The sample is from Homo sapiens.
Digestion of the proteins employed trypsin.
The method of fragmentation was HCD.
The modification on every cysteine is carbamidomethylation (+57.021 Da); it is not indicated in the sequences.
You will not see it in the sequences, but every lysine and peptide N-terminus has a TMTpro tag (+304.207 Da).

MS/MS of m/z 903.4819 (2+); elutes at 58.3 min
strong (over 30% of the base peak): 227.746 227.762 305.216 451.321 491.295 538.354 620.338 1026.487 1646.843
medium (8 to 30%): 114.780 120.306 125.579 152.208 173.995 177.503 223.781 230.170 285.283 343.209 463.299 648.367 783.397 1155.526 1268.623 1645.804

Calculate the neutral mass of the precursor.
1804.949 Da, the result of (m/z minus 1.00728) times 2.

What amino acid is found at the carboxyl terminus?
That is lysine (K).

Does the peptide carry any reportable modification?
The answer is no.

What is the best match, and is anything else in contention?
WEYENELSK (99%)

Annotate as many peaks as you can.
tag ion 305.216; y_1 451.321; a_1 463.299; b_1 491.295; y_2 538.354; b_2 620.338; b_3 783.397; b_5 1026.487; b_6 1155.526; b_7 1268.623

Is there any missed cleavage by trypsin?
No, none.

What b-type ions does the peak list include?
b1, b2, b3, b5, b6 and b7.